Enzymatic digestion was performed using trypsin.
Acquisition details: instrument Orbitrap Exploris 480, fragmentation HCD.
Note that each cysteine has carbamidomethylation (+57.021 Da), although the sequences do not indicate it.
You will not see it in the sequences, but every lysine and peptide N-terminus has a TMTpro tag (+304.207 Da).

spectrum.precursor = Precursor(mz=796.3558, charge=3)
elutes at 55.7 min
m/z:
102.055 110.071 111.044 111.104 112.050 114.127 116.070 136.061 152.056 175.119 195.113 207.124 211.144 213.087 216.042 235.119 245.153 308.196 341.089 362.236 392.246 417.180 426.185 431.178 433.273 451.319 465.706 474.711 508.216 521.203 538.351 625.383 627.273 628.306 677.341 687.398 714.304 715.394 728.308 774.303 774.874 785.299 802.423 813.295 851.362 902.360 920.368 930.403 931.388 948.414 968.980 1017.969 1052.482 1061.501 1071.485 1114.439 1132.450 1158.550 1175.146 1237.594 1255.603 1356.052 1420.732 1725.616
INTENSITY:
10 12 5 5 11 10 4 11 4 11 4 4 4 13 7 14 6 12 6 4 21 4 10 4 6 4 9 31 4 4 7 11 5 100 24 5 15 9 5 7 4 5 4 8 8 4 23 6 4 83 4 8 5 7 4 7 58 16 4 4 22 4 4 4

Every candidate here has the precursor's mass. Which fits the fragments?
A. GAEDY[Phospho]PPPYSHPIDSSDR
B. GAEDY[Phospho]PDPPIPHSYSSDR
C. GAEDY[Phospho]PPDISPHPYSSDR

Choose B, GAEDY[Phospho]PDPPIPHSYSSDR.

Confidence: very strong, 99%
Ions assigned: 102.055: immonium E, 110.071: immonium H, 175.119: y1, 195.113: PP internal, 207.124: PH-CO internal, 211.144: PI internal, 213.087: PD internal, 216.042: immonium Y(ph), 235.119: PH internal, 308.196: PPI internal, 341.089: Y[Phospho]P internal, 362.236: b1, 417.180: y7-H2O(2+), 426.185: y7(2+), 433.273: b2, 465.706: y8-H2O(2+), 474.711: y8(2+), 627.273: y5, 628.306: y11(2+), 677.341: b4, 714.304: y6, 851.362: y7, 902.360: b5-H2O, 920.368: b5, 930.403: y8-H2O, 931.388: y8-NH3, 948.414: y8, 1061.501: y9, 1114.439: b7-H2O, 1132.450: b7, 1158.550: y10, 1237.594: y11-H2O, 1255.603: y11